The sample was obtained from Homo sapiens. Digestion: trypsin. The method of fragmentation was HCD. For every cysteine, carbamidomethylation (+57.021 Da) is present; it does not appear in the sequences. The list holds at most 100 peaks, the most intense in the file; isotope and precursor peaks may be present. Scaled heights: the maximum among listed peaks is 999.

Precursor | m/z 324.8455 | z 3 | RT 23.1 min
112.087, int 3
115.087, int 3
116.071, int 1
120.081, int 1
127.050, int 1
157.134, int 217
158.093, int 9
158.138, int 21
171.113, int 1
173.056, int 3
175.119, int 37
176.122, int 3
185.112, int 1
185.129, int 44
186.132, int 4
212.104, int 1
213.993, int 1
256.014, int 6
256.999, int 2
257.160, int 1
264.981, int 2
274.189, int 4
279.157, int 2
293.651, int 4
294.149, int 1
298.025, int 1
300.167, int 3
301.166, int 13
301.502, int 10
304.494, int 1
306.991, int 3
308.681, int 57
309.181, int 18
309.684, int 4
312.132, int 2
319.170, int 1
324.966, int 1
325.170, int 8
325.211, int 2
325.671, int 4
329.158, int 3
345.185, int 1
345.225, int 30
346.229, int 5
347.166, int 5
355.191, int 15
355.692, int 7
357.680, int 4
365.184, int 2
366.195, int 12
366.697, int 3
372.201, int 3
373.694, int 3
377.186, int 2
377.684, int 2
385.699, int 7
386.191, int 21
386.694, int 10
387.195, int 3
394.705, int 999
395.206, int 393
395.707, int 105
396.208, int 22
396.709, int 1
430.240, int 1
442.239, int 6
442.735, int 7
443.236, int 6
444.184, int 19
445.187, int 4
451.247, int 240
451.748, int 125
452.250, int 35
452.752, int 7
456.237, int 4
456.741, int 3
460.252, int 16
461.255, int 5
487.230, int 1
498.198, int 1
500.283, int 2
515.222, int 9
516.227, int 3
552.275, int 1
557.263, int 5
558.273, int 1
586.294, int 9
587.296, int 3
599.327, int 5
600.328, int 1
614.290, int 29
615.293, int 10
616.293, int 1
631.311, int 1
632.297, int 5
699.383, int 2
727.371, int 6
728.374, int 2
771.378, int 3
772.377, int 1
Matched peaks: Imm-R-NH3 = 112.087; a2 = 157.134; y1-NH3 = 158.093; a2 M+1 = 158.138; internal LG = 171.113; internal GD = 173.056; y1 = 175.119; y1 M+1 = 176.122; b2 = 185.129; b2 M+1 = 186.132; y2-NH3 = 257.160; y2 = 274.189; y5-NH3²⁺ = 300.167; y8³⁺ = 301.166; y8³⁺ M+1 = 301.502; y5²⁺ = 308.681; y5²⁺ M+1 = 309.181; y5²⁺ M+2 = 309.684; precursor-NH3³⁺ = 319.170; internal GDR = 329.158; y3 = 345.225; y3 M+1 = 346.229; y6-NH3²⁺ = 357.680; y6²⁺ = 366.195; y6²⁺ M+1 = 366.697; y7-H2O²⁺ = 385.699; y7-NH3²⁺ = 386.191; y7-NH3²⁺ M+1 = 386.694; y7-NH3²⁺ M+2 = 387.195; y7²⁺ = 394.705; y7²⁺ M+1 = 395.206; y7²⁺ M+2 = 395.707; y7²⁺ M+3 = 396.208; y4-H2O = 442.239; y8-NH3²⁺ = 442.735; y8-NH3²⁺ M+1 = 443.236; internal GDRD = 444.184; internal GDRD M+1 = 445.187; y8²⁺ = 451.247; y8²⁺ M+1 = 451.748; y8²⁺ M+2 = 452.250; y8²⁺ M+3 = 452.752; y4 = 460.252; y4 M+1 = 461.255; y5-NH3 = 599.327; y5-NH3 M+1 = 600.328; y7-NH3 = 771.378; y7-NH3 M+1 = 772.377
Call: ALGDRDAVR
P(correct): 0.99
Modifications: none
Elemental formula: C39H69N15O14
Mass error: -0.2 ppm
Backbone bonds with an ion: 8 of 8
Protein: Protocadherin gamma-B4 (PCDHGB4, Q9UN71)
Position in protein: 629-637
Taxon: Homo sapiens
Measured neutral mass: 971.515 Da
Residues the ladder does not order: none